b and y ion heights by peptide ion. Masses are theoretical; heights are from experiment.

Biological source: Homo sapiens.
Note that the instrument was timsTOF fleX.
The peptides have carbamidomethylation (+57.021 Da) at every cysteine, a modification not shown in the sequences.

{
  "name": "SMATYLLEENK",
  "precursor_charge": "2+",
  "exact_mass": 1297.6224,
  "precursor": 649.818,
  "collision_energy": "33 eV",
  "data": [[667.312, 169, "b6"], [780.396, 803, "b7"], [908.472, 1000, "y7"], [1009.520, 845, "y8"], [1080.557, 662, "y9"], [1152.524, 380, "b10"]]
}

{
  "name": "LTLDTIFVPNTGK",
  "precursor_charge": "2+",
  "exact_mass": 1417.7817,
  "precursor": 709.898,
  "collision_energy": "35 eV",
  "data": [[875.499, 469, "y8"], [903.519, 381, "b8"], [976.546, 1000, "y9"], [1091.573, 564, "y10"], [1204.657, 326, "y11"], [1305.705, 469, "y12"]]
}

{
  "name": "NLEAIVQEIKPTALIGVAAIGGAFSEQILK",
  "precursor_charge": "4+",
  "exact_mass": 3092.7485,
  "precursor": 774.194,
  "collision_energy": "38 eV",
  "data": [[668.877, 30, "b12 2+"], [717.414, 158, "y6"], [760.938, 134, "b14 2+"], [768.425, 134, "b7"], [817.480, 120, "b15 2+"], [845.991, 240, "b16 2+"], [864.483, 27, "y7"], [895.525, 112, "b17 2+"], [897.468, 147, "b8"], [931.043, 223, "b18 2+"], [935.520, 95, "y8"], [966.562, 142, "b19 2+"], [992.541, 1000, "y9"], [1010.552, 139, "b9"], [1023.104, 87, "b20 2+"], [1049.563, 752, "y10"], [1051.615, 150, "b21 2+"], [1138.647, 125, "b10"], [1162.647, 193, "y11"], [1163.673, 87, "y23 2+"], [1233.684, 74, "y12"]]
}